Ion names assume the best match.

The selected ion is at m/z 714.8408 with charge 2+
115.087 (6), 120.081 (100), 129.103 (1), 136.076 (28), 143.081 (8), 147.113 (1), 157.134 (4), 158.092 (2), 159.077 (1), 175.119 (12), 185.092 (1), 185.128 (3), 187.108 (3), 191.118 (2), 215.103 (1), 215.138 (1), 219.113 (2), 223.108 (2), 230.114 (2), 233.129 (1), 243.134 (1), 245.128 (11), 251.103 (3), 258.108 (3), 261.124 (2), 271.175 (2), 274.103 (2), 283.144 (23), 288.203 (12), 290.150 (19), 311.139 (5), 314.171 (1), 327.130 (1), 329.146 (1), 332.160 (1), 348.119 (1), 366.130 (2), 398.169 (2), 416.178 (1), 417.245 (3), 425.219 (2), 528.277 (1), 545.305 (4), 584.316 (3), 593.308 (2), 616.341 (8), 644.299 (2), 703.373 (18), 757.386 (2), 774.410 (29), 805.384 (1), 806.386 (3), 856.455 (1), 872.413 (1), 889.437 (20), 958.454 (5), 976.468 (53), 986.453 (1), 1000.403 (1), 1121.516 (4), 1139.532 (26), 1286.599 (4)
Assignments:
175.119 y1 +R
288.203 y2 +L
417.245 y3 +E
545.305 y4 +Q
616.341 y5 +A
703.373 y6 +S
774.410 y7 +A
889.437 y8 +D
976.468 y9 +S
1139.532 y10 +Y
1286.599 y11 +F
143.081 b2 +AA
290.150 b3 +F
158.092 y1-NH3
271.175 y2-NH3
528.277 y4-NH3
757.386 y7-NH3
872.413 y8-NH3
958.454 y9-H2O
1121.516 y10-H2O
115.087 a2
159.077 int AS
191.118 int AF-CO
215.138 int EL-CO
219.113 int AF
223.108 int YS-CO
230.114 int ASA
243.134 int EL
251.103 int YS
258.108 int QE
274.103 int SDA
283.144 int FY-CO
311.139 int FY
329.146 int AQE
348.119 int YSD-H2O
366.130 int YSD
398.169 int FYS
416.178 int SAQE
120.081 Imm-F
136.076 Imm-Y
Assignment: AAFYSDASAQELR
Estimated probability: 99%
Chemical formula: C62H93N17O22
Monoisotopic mass: 1427.6681 Da
Bonds covered: 11 of 12
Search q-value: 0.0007
Specificity: one end was not made by the enzyme

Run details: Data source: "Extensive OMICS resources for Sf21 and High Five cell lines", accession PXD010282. The study covers Spodoptera frugiperda and Trichoplusia ni. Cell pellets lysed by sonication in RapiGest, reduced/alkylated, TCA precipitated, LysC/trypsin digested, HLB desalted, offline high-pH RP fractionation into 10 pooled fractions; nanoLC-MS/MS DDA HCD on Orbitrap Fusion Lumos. The sample: strain: Sf21; material: cells; extract: tryptic peptides, high pH reversed-phase prefractionated; method: MaxQuant Andromeda peak list, HCD FTMS. Digest: trypsin. Where isotope peaks gave a fragment's charge, it was converted to its singly charged m/z.